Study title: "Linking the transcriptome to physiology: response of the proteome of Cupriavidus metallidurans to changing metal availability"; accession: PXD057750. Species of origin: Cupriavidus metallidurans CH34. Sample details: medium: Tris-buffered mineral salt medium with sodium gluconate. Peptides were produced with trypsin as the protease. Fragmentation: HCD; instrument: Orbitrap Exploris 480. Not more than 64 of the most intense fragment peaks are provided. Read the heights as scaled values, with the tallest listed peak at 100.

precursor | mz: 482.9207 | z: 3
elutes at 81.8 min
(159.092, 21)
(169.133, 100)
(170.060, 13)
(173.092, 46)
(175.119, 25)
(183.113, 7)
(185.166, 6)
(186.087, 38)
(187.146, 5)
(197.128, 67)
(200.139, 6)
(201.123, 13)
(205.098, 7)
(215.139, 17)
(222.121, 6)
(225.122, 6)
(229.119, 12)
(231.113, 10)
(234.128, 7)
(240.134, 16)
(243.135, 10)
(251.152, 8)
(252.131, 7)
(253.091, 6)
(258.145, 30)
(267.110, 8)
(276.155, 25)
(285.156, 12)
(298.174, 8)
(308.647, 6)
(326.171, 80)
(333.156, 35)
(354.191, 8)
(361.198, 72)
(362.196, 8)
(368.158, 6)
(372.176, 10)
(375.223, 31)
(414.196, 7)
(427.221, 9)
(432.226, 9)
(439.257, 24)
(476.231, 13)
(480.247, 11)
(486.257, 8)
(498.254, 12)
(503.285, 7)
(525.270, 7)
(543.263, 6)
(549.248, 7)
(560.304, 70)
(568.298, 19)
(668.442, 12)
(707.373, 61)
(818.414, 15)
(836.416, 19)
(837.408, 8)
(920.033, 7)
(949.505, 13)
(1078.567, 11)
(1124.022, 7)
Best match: ATPVELEFGQVEK 0.99
Mods: none | Precursor mass error: +0.0 ppm | Intensity explained: 50% | Bond coverage: 8 of 12 | Protein match: Transcription termination/antitermination protein NusG (nusG, Q1LI15) | Residues: 180-192 | Taxon: Cupriavidus metallidurans | Observed mass: 1445.740 Da
Ions assigned:
y2+	276.16
y3+	375.22
y4+	503.29
y5+	560.30
y6+	707.37
y6++	354.19
y7+	836.42
y8+	949.51
b2+	173.09
b5+	498.25
y2-H2O+	258.15
y4-NH3+	486.26
y7-H2O+	818.41
b3-H2O+	252.13
b5-H2O+	480.25
internal GQV	285.16
internal TPV	298.17
internal PVE	326.17
internal FGQ	333.16
internal ELE	372.18
internal GQVE	414.20
internal TPVE	427.22
internal FGQV	432.23
internal PVEL	439.26
internal PVELE	568.30